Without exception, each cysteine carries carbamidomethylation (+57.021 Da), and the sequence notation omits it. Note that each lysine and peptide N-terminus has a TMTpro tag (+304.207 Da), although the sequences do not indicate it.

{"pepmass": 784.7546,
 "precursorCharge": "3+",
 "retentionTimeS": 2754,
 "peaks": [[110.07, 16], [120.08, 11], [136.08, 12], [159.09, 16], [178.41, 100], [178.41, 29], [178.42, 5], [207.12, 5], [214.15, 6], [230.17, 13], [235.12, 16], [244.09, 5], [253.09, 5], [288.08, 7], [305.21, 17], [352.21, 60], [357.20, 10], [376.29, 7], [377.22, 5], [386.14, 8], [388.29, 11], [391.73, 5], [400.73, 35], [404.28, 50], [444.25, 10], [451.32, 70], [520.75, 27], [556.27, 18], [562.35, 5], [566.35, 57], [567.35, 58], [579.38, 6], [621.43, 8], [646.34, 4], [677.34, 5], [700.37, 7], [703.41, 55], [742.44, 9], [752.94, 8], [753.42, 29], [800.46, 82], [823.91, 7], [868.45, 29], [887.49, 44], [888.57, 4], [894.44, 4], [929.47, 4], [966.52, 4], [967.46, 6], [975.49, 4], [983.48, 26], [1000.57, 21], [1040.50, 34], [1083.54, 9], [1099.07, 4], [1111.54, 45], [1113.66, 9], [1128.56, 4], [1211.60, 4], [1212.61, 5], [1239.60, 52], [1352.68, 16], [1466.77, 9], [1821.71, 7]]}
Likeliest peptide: VYWDN[Deamidated]GAQIISPHDK [high, 99%]
Modifications: deamidation on N5
Chemical formula: C95[13C]14H164N22[15N]4O31
Precursor mass error: +0.5 ppm
Backbone bonds with an ion: 14 of 14
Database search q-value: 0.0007
Taxon: Homo sapiens
Precursor neutral mass: 2351.242 Da
Stretches of unproven order: none
Peaks accounted for: 110.07 -> H immonium | 136.08 -> Y immonium | 159.09 -> W immonium | 207.12 -> PH-CO internal | 235.12 -> PH internal | 244.09 -> N[Deamidated]GA internal | 253.09 -> HD internal | 288.08 -> DN[Deamidated]G internal | 305.21 -> cleaved tag | 352.21 -> y3^2 | 376.29 -> a1 | 391.73 -> y4-H2O^2 | 400.73 -> y4^2 | 404.28 -> b1 | 444.25 -> y5^2 | 451.32 -> y1 | 566.35 -> y2 | 567.35 -> b2 | 703.41 -> y3 | 753.42 -> b3 | 800.46 -> y4 | 868.45 -> b4 | 887.49 -> y5 | 983.48 -> b5 | 1000.57 -> y6 | 1040.50 -> b6 | 1083.54 -> a7 | 1111.54 -> b7 | 1113.66 -> y7 | 1211.60 -> a8 | 1212.61 -> a8 iso1 | 1239.60 -> b8 | 1352.68 -> b9

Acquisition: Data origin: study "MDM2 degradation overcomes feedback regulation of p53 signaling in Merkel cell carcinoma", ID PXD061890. This sample is of Homo sapiens origin. The proteins were cleaved with trypsin. Setup: Orbitrap Fusion Lumos, HCD.